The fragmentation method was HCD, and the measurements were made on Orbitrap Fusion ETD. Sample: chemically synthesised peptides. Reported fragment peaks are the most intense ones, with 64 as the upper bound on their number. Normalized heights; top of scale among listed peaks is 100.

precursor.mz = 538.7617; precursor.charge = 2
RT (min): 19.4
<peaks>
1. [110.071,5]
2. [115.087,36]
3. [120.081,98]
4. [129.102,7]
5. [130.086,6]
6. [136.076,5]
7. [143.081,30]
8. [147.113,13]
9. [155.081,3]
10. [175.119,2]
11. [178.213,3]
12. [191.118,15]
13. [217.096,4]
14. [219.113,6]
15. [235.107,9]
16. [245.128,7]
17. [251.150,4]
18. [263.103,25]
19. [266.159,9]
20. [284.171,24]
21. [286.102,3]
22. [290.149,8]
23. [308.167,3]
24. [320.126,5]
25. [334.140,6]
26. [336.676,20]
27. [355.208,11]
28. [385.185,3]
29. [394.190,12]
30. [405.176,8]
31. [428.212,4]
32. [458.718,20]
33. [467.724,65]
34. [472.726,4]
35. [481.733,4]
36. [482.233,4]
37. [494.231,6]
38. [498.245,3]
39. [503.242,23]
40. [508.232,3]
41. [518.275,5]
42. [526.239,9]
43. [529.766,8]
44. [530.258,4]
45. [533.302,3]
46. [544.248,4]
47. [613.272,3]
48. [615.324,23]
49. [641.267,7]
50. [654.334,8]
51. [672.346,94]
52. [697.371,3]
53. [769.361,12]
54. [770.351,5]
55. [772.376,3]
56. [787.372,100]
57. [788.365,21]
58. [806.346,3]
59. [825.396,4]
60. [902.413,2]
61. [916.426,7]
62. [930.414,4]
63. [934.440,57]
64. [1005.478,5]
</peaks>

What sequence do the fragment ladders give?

The neutral mass calculated from the precursor m/z 538.7617 and charge 2+ is 1075.509 Da.

Reading from the C-terminal end, the y series starts at water plus a proton (19.018):
y1 147.113: +128.095 = K
y2 284.171: +137.058 = H
y3 355.208: +71.037 = A
y4 518.275: +163.067 = Y
y5 615.324: +97.049 = P
y6 672.346: +57.022 = G
y7 787.372: +115.026 = perhaps D
y8 934.440: +147.068 = F
y9 1005.478: +71.038 = A
Remainder from the last y ion to MH+: 71.04 = A

b ladder (N-terminus first), start = proton (1.007):
b2 143.081: +142.074 = perhaps A + A
b3 290.149: +147.068 = F
b4 405.176: +115.027 = perhaps D
b? 930.414: +525.238 = a gap, left open
Delta (MH+ - H2O - last b): 128.09 = K

So far the sequence reads AAF<gap 115.027>GPYAHK, with masses in place of the unread parts.

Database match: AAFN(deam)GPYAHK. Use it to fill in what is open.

115.027 Da is N(deam), whose residues add up to 115.027.
Its calculated mass is 1075.509 Da, and the precursor gives 1075.509.

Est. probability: 0.99
Explained peaks:
- 787.372: y7
- 120.081: imm F
- 672.346: y6
- 467.724: y8^2
- 934.440: y8
- 115.087: a2
- 143.081: b2
- 263.103: internal FN(deam)
- 284.171: y2
- 615.324: y5
- 503.242: y9^2
- 788.365: y7 iso1
- 336.676: y6^2
- 191.118: internal AF-CO
- 147.113: y1
- 394.190: y7^2
- 355.208: y3
- 235.107: internal YA
- 266.159: y2-H2O
- 405.176: b4
- 290.149: b3
- 129.102: y1-H2O
- 334.140: internal AFN(deam)
- 219.113: internal AF
- 130.086: y1-NH3
- 110.071: imm H
- 518.275: y4
- 320.126: internal FN(deam)G
- 770.351: y7-NH3
- 1005.478: y9
- 136.076: imm Y
- 930.414: b9
- 155.081: internal GP
- 308.167: y5^2
- 902.413: a9